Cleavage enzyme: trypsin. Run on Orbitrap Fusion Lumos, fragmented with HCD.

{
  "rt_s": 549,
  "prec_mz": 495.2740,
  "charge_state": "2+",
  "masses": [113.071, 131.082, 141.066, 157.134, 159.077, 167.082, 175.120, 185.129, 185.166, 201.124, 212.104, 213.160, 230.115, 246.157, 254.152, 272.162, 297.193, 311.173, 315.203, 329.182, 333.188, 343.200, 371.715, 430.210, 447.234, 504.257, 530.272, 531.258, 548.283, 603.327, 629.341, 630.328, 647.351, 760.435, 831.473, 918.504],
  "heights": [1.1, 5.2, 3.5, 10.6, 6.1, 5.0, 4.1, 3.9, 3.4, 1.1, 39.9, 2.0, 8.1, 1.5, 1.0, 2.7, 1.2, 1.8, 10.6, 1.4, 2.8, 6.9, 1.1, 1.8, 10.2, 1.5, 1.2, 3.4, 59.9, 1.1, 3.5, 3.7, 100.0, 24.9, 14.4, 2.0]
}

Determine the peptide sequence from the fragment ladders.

The precursor appears at m/z 495.2740 with charge 2+; its neutral mass is 988.533 Da.

y-ion ladder, read starting at the C-terminus, from H2O plus a proton (19.018):
y1 175.120: +156.102 = R
y2 246.157: +71.037 = A
y3 333.188: +87.031 = S
y4 447.234: +114.046 = N
y5 548.283: +101.049 = T
y6 647.351: +99.068 = V
y7 760.435: +113.084 = L/I
y8 831.473: +71.038 = A
y9 918.504: +87.031 = S
Difference between MH+ and the last y ion: 71.04 = A

b series read N-terminus first; origin at a proton (1.007):
b2 159.077: +158.070 = a gap that may be A + S, or G + T (this step gives no order)
b3 230.115: +71.038 = A
b4 343.200: +113.085 = L/I

Sequence matched: ASAIVTNSAR (theoretical mass 988.530 Da). The ladders do not distinguish L from I.

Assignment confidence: 0.99
Peak assignments: y6 = 647.351 | y5 = 548.283 | b3-H2O = 212.104 | y7 = 760.435 | y8 = 831.473 | int AI-CO = 157.134 | a4 = 315.203 | y4 = 447.234 | b3 = 230.115 | b4 = 343.200 | b2 = 159.077 | a2 = 131.082 | y1 = 175.120 | int AI = 185.129 | y6-NH3 = 630.328 | b2-H2O = 141.066 | y6-H2O = 629.341 | y5-NH3 = 531.258 | int IV-CO = 185.166 | y3 = 333.188 | int SAI = 272.162 | y9 = 918.504 | int IV = 213.160 | y4-NH3 = 430.210 | y2 = 246.157 | y5-H2O = 530.272 | int VT = 201.124 | y7-H2O^2 = 371.715 | int SAI-H2O = 254.152